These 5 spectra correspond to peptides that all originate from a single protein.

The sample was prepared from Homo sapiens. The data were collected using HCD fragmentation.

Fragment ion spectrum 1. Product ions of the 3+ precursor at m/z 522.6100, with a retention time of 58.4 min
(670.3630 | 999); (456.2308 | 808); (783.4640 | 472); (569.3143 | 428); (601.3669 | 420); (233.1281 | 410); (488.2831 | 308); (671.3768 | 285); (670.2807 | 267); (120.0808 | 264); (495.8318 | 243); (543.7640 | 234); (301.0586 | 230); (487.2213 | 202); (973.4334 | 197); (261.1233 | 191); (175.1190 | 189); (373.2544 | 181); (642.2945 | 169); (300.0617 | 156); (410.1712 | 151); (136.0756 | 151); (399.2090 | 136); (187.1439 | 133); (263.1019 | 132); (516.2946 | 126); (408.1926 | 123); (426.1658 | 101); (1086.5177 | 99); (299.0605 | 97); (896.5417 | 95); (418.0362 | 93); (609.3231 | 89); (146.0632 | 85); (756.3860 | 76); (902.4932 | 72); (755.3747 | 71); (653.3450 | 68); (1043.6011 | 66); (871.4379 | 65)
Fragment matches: 670.36 = y6+ | 456.23 = y4+ | 569.31 = y5+ | 233.13 = a2+ | 670.28 = b5+ | 120.08 = imm(F) | 261.12 = b2+ | 175.12 = y1+ | 642.29 = a5+ | 410.17 = int. FDF | 136.08 = imm(Y) | 399.21 = y3+ | 263.10 = int. FD | 408.19 = b3+ | 426.17 = int. YFD | 653.35 = y11++ | 1043.60 = y9+
Matches:
- PYFDFIITIGHSR: near certain

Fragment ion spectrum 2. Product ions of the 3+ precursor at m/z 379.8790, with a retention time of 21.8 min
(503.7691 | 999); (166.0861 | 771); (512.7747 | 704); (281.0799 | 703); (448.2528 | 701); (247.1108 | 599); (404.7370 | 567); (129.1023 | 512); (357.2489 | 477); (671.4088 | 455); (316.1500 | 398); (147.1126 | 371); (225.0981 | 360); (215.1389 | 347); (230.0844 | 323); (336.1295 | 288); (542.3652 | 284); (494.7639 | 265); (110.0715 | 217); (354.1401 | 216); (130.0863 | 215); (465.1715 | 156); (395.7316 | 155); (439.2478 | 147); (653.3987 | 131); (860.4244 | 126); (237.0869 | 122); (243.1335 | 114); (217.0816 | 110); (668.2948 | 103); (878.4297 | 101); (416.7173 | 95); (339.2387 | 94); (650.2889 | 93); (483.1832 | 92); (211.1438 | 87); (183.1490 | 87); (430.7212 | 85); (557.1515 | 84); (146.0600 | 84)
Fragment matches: 503.77 = y9-H2O++ | 512.77 = y9++ | 448.25 = y8++ | 404.74 = y7++ | 129.10 = y1-H2O+ | 357.25 = y3+ | 671.41 = y6+ | 147.11 = y1+ | 225.10 = int. SH | 215.14 = a2+ | 336.13 = int. ESH-H2O | 542.37 = y5+ | 110.07 = imm(H) | 354.14 = int. ESH | 130.09 = y1-NH3+ | 395.73 = y7-H2O++ | 439.25 = y8-H2O++ | 653.40 = y6-H2O+ | 860.42 = b8-H2O+ | 243.13 = b2+ | 217.08 = int. ES | 878.43 = b8+ | 339.24 = y3-H2O+ | 483.18 = int. ESHE | 211.14 = int. PL | 183.15 = int. PL-CO
Matches:
- IESHEGKPLK: near certain

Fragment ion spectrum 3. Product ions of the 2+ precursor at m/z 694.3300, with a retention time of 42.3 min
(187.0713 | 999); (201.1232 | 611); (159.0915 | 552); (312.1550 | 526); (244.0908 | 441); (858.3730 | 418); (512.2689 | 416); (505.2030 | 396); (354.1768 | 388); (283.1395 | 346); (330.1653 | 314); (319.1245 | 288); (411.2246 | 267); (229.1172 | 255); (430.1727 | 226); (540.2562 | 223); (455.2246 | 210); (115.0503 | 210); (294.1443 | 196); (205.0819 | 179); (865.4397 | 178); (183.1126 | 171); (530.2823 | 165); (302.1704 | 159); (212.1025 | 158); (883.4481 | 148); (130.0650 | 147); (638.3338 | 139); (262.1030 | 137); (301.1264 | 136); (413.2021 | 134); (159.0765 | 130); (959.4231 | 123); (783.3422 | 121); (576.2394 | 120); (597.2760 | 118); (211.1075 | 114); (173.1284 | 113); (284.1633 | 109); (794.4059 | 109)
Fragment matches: 187.07 = y2-H2O+ | 201.12 = a2+ | 159.09 = imm(W) | 312.16 = b3-H2O+ | 244.09 = y3-H2O+ | 858.37 = y9+ | 512.27 = b5-H2O+ | 505.20 = y5+ | 354.18 = int. PNAA | 283.14 = int. PNA | 330.17 = b3+ | 319.12 = y4+ | 411.22 = b4-H2O+ | 229.12 = b2+ | 430.17 = int. WGGE | 540.26 = int. PNAAW | 115.05 = int. GG | 205.08 = y2+ | 865.44 = b9-H2O+ | 530.28 = b5+ | 302.17 = a3+ | 212.10 = int. PN | 883.45 = b9+ | 262.10 = y3+ | 301.13 = int. WGG | 959.42 = y10+ | 576.24 = y6+ | 597.28 = int. PNAAWG | 211.11 = b2-H2O+ | 794.41 = b8-H2O+
Matches:
- EVTVTPNAAWGGEG: near certain

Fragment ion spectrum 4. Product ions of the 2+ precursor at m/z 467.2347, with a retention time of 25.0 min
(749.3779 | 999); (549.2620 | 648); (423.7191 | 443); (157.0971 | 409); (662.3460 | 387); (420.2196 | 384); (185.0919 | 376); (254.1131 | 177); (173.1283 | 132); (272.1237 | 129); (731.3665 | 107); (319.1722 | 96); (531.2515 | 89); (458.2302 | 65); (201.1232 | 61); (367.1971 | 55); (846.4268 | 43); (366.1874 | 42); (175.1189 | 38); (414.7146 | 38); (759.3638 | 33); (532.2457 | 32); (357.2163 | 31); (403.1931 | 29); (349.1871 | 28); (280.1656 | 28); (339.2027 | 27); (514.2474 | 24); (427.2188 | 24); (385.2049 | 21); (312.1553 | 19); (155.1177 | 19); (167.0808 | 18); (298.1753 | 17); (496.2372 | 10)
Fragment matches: 749.38 = y7+ | 549.26 = y5+ | 423.72 = y8++ | 157.10 = a2+ | 662.35 = y6+ | 420.22 = y4+ | 185.09 = b2+ | 254.11 = b3-H2O+ | 173.13 = int. SL-CO | 272.12 = b3+ | 731.37 = y7-H2O+ | 319.17 = y3+ | 531.25 = y5-H2O+ | 458.23 = precursor-H2O++ | 201.12 = int. SL | 367.20 = b4-H2O+ | 846.43 = y8+ | 366.19 = y7-H2O++ | 175.12 = y1+ | 414.71 = y8-H2O++ | 403.19 = y4-NH3+ | 280.17 = int. PSL-H2O | 514.25 = b5+ | 427.22 = int. PSLE | 385.20 = b4+ | 167.08 = b2-H2O+ | 298.18 = int. PSL | 496.24 = b5-H2O+
Matches:
- SPSLETGSR: near certain

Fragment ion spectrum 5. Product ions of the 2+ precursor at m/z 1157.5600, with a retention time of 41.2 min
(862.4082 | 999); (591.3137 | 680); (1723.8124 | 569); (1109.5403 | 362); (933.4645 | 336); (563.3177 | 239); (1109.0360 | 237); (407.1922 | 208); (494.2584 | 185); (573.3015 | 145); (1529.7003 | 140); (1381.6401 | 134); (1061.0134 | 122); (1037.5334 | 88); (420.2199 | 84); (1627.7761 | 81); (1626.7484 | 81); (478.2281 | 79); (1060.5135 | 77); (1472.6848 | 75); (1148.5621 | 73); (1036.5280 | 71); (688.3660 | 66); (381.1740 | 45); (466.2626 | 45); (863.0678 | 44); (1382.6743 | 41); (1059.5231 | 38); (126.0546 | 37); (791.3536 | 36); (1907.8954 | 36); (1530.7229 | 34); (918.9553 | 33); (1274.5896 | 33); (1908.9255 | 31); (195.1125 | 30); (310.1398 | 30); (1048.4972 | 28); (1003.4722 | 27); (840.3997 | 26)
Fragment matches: 862.41 = y17++ | 591.31 = b6+ | 1723.81 = y17+ | 1109.54 = y22++ isotope | 933.46 = y9+ | 563.32 = a6+ | 1109.04 = y22++ | 407.19 = b4+ | 494.26 = int. PPDAL | 573.30 = b6-H2O+ | 1529.70 = y15+ | 1061.01 = y21++ isotope | 420.22 = y4+ | 1626.75 = y16+ | 478.23 = b5+ | 1060.51 = y21++ | 1472.68 = y14+ | 1148.56 = precursor-H2O++ | 688.37 = b7+ | 381.17 = int. PPDA | 918.96 = y18++ | 1274.59 = y12+ | 195.11 = b2+ | 310.14 = int. PPD | 1048.50 = y10+ | 1003.47 = y20-NH3++
Matches:
- PPPDALPPGPTPEDSPSLETGSR: near certain

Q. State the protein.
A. Golgi reassembly-stacking protein 1 (GORASP1, Q9BQQ3).

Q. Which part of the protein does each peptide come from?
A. PYFDFIITIGHSR (35-47), IESHEGKPLK (153-162), EVTVTPNAAWGGEG (175-188), PPPDALPPGPTPEDSPSLETGSR (227-249), SPSLETGSR (241-249).

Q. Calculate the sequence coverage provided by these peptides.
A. Of the 440 residues in the protein, the peptides cover 60, or 14%.